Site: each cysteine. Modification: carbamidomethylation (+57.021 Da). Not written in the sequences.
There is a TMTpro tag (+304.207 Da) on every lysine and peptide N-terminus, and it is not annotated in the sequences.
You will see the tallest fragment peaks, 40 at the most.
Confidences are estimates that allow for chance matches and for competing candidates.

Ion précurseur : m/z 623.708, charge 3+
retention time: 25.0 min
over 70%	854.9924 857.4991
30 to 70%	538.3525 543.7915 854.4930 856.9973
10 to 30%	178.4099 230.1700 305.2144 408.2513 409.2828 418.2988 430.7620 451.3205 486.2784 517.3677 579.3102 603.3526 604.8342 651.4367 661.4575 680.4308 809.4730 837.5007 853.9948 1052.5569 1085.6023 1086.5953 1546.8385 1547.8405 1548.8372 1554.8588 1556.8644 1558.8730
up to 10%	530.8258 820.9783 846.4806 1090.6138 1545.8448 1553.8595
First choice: LVYEQDRPLK, near certain, 99%
Matched intensity: 19% | Bond coverage: 7 of 9 | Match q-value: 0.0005 | Species: Homo sapiens
Ion assignments: 661.4575 -> y3, 451.3205 -> y1, 517.3677 -> b2, 418.2988 -> b1, 409.2828 -> y4++, 1052.5569 -> b6, 680.4308 -> b3, 305.2144 -> whole tag, 809.4730 -> b4, 604.8342 -> b7++, 530.8258 -> y6++

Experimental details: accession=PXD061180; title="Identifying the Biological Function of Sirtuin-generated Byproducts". The sample was sourced from Homo sapiens. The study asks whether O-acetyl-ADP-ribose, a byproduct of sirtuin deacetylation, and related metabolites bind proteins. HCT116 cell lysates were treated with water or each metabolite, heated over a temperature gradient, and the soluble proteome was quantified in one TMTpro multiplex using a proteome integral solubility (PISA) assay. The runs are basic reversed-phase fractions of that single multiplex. Recorded for this sample: strain: HCT116; material: cell lysate; extract: soluble fraction after 48-58 °C heat gradient; multiplexed treatments: water control, O-acetyl-ADP-ribose, ADP-ribose, nicotinamide, NAD, AMP (1 mM each). Enzyme used for proteolysis: trypsin. Fragmentation: HCD; instrument: Orbitrap Fusion Lumos.